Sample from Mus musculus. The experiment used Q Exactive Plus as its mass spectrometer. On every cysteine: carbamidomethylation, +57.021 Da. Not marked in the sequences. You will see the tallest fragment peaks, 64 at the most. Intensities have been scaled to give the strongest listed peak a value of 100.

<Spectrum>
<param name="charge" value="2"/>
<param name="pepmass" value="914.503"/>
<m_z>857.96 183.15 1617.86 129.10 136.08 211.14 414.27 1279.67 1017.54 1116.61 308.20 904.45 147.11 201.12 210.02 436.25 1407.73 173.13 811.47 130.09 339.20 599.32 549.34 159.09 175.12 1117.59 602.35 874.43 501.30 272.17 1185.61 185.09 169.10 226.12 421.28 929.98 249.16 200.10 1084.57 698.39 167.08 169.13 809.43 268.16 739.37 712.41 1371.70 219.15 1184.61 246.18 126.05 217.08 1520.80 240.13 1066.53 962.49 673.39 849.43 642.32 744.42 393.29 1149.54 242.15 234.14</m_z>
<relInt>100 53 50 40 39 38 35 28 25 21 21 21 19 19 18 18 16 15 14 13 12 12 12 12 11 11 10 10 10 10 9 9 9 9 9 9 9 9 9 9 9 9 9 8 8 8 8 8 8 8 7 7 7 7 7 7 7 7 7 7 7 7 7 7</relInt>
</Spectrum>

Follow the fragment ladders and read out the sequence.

The neutral mass is 1826.991 Da for the 2+ precursor at m/z 914.503.

Here is the y series, read from the C-terminus and starting from water plus a proton (19.018):
y1 147.11: +128.09 = K
y2 246.18: +99.07 = V
y4 414.27: +168.09 = a gap (could be A + P, in either order)
y5 501.30: +87.03 = S
y6 602.35: +101.05 = T
y7 673.39: +71.04 = A
y8 744.42: +71.03 = A
y9 904.45: +160.03 = C(+57.02)
y10 1017.54: +113.09 = L/I
y11 1116.61: +99.07 = V
y12 1279.67: +163.06 = Y
y13 1407.73: +128.06 = Q
y14 1520.80: +113.07 = L/I
y15 1617.86: +97.06 = P
Whole peptide (MH+) minus the last y ion: 210.14 = a gap (could be L/I + P, in either order)

b series, read from the N-terminus, starting from a proton (1.007):
b2 211.14: +210.13 = a gap (could be L/I + P, in either order)
b3 308.20: +97.06 = P
b4 421.28: +113.08 = L/I
b5 549.34: +128.06 = Q
b6 712.41: +163.07 = Y
b7 811.47: +99.06 = V

That gives [gap 210.13]PLQYVLCAATS[gap 168.09]VK; these steps do not settle the rest. Any L could be I.

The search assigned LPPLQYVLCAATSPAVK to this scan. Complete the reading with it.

210.13: LP, 210.137 by calculation
168.09: PA, 168.090 by calculation
Its calculated mass is 1826.996 Da, and the precursor gives 1826.991.

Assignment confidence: 99%
Annotation: 129.10: y1-H2O, 130.09: y1-NH3, 136.08: imm Y, 147.11: y1, 167.08: int(SP-H2O), 169.10: int(PA), 183.15: a2, 185.09: int(SP), 211.14: b2, 242.15: int(LQ), 246.18: y2, 268.16: int(PAV), 308.20: b3, 339.20: int(PLQ), 393.29: a4, 414.27: y4, 421.28: b4, 436.25: int(PPLQ), 501.30: y5, 549.34: b5, 599.32: int(PPLQY), 602.35: y6, 673.39: y7, 698.39: int(PPLQYV), 712.41: b6, 744.42: y8, 809.43: y15++, 811.47: b7, 857.96: y16++, 904.45: y9, 1017.54: y10, 1116.61: y11, 1117.59: y11 13C, 1279.67: y12, 1407.73: y13, 1520.80: y14, 1617.86: y15